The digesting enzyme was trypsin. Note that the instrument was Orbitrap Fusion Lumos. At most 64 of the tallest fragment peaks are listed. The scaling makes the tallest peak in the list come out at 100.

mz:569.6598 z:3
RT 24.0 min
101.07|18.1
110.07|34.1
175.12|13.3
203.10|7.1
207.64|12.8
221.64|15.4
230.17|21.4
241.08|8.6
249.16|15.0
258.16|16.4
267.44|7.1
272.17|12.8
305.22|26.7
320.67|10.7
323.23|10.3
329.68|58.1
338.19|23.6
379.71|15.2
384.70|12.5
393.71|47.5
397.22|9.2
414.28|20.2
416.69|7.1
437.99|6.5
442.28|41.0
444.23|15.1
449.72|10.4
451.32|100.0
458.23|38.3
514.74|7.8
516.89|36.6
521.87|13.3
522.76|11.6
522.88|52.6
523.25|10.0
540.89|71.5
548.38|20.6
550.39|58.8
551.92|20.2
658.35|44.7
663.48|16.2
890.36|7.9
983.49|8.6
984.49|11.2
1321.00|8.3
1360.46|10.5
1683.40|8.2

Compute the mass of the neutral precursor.
With 1.00728 as the proton mass, (m/z − 1.00728) × 3 = 1705.958 Da.

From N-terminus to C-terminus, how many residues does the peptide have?
The peptide is 9 residues long.

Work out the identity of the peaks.
451.32 (y1 +K[TMTpro]) | 550.39 (y2 +V) | 663.48 (y3 +L) | 442.28 (b1 +[TMTpro]-H) | 221.64 (b1²⁺) | 272.17 (b2²⁺ +T) | 658.35 (b3 +D) | 329.68 (b3²⁺) | 393.71 (b4²⁺ +Q) | 458.23 (b5²⁺ +E) | 522.76 (b6²⁺ +E) | 320.67 (b3-H2O²⁺) | 384.70 (b4-H2O²⁺) | 449.72 (b5-NH3²⁺) | 414.28 (a1) | 101.07 (imm(Q)) | 110.07 (imm(H)) | 305.22 (cleaved tag)

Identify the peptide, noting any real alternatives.
[TMTpro]-HTDQEELVK[TMTpro], very high

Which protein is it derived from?
Collagen alpha-3(VI) chain (Col6a3, E9PWQ3), residues 1369 to 1377.

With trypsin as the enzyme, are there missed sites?
The peptide contains none.

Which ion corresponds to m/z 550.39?
The ion observed at m/z 550.39 is y2. It represents the last 2 residues (VK), charge 1+.

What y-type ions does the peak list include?
y1, y2 and y3.